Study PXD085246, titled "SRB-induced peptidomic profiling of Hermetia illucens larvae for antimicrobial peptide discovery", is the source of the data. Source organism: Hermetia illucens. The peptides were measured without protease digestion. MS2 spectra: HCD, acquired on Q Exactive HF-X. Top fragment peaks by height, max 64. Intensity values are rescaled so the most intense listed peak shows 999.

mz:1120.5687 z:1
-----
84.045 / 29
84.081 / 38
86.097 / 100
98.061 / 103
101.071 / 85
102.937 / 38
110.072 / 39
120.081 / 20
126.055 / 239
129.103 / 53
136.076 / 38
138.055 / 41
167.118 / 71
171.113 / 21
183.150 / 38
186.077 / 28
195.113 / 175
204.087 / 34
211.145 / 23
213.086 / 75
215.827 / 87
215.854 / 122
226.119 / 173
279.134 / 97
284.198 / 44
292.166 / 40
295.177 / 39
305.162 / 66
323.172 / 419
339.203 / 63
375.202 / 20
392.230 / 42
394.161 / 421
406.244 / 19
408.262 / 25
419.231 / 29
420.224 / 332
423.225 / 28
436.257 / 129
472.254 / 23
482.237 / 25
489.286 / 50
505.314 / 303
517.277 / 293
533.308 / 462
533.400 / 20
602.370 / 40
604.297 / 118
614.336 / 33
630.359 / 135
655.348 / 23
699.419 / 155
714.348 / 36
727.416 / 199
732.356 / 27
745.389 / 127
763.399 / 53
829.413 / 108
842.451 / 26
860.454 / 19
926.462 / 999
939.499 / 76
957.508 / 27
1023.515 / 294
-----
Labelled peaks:
394.161	y3 +PDY
604.297	y5 +PI
732.356	y6 +Q
829.413	y7 +P
926.462	y8 +P
1023.515	y9 +P
195.113	b2 +PP
292.166	b3 +P
517.277	b5 +PQ
614.336	b6 +P
727.416	b7 +I
939.499	b9 +PD
714.348	y6-H2O
167.118	a2
699.419	a7
183.150	internal-PI-CO
211.145	internal-PI
213.086	internal-PD
226.119	internal-PQ
323.172	internal-PPQ
339.203	internal-QPI
420.224	internal-PPPQ
423.225	internal-PIPD
436.257	internal-PQPI
533.308	internal-PPQPI
630.359	internal-PPPQPI
84.045	imm(Q-NH3)
86.097	imm(L/I)
101.071	imm(Q)
136.076	imm(Y)
Peptide: PPPPQPIPDY - confident
Mods: none | Elemental formula: C54H77N11O15 | Calculated monoisotopic mass: 1119.5601 Da | Intensity explained: 72% | Observed mass: 1119.561 Da